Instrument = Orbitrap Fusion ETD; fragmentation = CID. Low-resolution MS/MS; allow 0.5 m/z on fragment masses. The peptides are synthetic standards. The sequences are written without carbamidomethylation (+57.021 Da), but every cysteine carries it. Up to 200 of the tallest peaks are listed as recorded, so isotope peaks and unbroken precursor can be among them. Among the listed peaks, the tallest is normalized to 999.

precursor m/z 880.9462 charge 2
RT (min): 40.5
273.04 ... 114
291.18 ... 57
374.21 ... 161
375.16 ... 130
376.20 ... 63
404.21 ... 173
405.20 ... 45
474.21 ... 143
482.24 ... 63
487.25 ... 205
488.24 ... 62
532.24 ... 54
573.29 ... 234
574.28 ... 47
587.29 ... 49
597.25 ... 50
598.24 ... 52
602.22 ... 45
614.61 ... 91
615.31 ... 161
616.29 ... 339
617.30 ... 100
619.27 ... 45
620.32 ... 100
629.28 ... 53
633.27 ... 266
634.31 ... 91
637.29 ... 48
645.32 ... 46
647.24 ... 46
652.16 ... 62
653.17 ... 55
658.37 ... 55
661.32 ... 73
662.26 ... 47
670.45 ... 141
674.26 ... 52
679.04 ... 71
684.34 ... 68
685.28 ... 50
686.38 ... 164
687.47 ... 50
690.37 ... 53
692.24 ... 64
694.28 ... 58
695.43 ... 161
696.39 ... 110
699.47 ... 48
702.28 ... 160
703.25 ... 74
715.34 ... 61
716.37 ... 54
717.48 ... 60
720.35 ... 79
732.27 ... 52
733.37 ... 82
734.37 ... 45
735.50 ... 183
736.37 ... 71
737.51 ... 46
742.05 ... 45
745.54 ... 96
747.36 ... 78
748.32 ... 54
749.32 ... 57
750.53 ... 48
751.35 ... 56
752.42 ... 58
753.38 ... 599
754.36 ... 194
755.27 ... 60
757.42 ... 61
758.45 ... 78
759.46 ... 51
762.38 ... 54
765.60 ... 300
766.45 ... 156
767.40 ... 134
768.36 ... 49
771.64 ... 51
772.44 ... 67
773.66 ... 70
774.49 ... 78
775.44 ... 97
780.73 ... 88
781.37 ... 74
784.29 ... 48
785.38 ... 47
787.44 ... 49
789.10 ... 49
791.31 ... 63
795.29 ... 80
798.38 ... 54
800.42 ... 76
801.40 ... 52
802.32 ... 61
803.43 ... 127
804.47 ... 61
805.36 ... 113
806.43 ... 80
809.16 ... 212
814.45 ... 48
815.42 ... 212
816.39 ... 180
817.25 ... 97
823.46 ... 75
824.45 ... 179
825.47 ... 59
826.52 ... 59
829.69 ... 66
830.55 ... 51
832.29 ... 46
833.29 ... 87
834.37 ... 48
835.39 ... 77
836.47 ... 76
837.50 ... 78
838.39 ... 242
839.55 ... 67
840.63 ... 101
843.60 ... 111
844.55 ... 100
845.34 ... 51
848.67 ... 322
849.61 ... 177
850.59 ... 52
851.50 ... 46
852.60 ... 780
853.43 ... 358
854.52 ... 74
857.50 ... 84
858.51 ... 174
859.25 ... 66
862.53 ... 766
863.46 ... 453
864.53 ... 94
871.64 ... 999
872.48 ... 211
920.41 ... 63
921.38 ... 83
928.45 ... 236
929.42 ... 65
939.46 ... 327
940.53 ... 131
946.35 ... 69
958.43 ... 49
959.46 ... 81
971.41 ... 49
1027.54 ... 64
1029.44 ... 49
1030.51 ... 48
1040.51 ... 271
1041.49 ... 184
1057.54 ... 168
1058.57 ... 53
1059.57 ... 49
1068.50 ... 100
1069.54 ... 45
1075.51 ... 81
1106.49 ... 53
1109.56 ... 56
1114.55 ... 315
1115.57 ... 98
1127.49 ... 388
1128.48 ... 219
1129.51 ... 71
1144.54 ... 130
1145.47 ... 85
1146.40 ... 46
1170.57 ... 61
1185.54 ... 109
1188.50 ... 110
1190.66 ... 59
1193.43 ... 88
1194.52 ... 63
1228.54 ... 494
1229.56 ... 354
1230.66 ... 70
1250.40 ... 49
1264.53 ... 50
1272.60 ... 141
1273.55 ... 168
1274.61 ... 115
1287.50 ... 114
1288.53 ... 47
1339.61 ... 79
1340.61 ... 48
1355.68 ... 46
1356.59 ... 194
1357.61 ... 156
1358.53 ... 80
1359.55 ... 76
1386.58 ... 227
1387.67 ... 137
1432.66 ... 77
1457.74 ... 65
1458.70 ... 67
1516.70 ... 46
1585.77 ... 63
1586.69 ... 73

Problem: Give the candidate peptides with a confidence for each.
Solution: LSQCSAGELEIVVEAR
Reliability: 99%

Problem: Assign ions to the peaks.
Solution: [(375.16, "y3"), (474.21, "y4"), (573.29, "y5"), (686.38, "y6"), (815.42, "y7"), (928.45, "y8"), (1057.54, "y9"), (1114.55, "y10"), (1185.54, "y11"), (1272.60, "y12"), (1432.66, "y13"), (824.45, "y15++"), (647.24, "b6"), (833.29, "b8"), (946.35, "b9"), (1075.51, "b10"), (1188.50, "b11"), (1287.50, "b12"), (1386.58, "b13"), (1586.69, "b15"), (798.38, "y7-NH3"), (1040.51, "y9-NH3"), (629.28, "b6-H2O"), (1170.57, "b11-H2O"), (619.27, "a6"), (871.64, "precursor-H2O++"), (574.28, "y5 iso1"), (687.47, "y6 iso1"), (834.37, "b8 iso1"), (1041.49, "y9-NH3 iso1"), (1058.57, "y9 iso1"), (1115.57, "y10 iso1"), (1288.53, "b12 iso1"), (1387.67, "b13 iso1")]

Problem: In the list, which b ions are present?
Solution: b6, b8, b9, b10, b11, b12, b13 and b15.